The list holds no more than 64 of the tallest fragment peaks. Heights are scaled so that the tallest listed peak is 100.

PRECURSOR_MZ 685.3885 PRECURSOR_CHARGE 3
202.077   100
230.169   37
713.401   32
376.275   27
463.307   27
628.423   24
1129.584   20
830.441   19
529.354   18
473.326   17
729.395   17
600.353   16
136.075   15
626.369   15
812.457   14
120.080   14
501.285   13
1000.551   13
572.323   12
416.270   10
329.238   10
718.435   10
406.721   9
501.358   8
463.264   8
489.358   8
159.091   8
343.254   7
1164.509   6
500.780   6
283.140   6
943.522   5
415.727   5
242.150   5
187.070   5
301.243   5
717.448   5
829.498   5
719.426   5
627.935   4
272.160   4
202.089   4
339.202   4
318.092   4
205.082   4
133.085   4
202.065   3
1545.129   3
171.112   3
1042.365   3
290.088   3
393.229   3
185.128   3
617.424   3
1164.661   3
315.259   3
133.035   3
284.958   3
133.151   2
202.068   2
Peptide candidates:
1. [TMT6plex]-AAEVETLGELVSYSK[TMT6plex] 99%
PTMs: a TMT 6/10/11-plex tag on the N-terminus and a TMT 6/10/11-plex tag on K15
Formula: C86[13C]8H154N18[15N]2O30
Error: +4.3 ppm
Share of listed intensity explained: 40%
Cleavages seen: 11 of 14
Identified fragments:
202.077   100 "none"
230.169   37 "whole tag"
713.401   32 "y4"
376.275   27 "y1"
463.307   27 "y2"
628.423   24 "none"
1129.584   20 "b9"
830.441   19 "b6"
529.354   18 "none"
473.326   17 "none"
729.395   17 "b5"
600.353   16 "b4"
136.075   15 "imm. Y"
626.369   15 "y3"
812.457   14 "none"
120.080   14 "none"
501.285   13 "b3"
1000.551   13 "b8"
572.323   12 "none"
416.270   10 "none"
329.238   10 "none"
718.435   10 "none"
406.721   9 "none"
501.358   8 "none"
463.264   8 "none"
489.358   8 "none"
159.091   8 "none"
343.254   7 "none"
1164.509   6 "none"
500.780   6 "none"
283.140   6 "none"
943.522   5 "b7"
415.727   5 "none"
242.150   5 "none"
187.070   5 "none"
301.243   5 "none"
717.448   5 "none"
829.498   5 "none"
719.426   5 "none"
627.935   4 "none"
272.160   4 "internal-TLG"
202.089   4 "none"
339.202   4 "none"
318.092   4 "none"
205.082   4 "none"
133.085   4 "none"
202.065   3 "none"
1545.129   3 "none"
171.112   3 "none"
1042.365   3 "none"
290.088   3 "none"
393.229   3 "none"
185.128   3 "none"
617.424   3 "none"
1164.661   3 "none"
315.259   3 "none"
133.035   3 "none"
284.958   3 "none"
133.151   2 "none"
202.068   2 "none"

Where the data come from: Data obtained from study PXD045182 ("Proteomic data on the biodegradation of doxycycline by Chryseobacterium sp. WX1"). In terms of species, the sample is from Chryseobacterium sp. P567. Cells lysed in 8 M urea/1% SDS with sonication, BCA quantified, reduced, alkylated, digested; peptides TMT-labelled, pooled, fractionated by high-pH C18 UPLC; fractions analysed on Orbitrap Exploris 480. Recorded for this sample: strain: WX1; material: cells; time: 24 h; medium: doxycycline degradation medium. Proteolysis: trypsin. Tandem mass spectra were obtained on Orbitrap Exploris 480 by means of HCD fragmentation.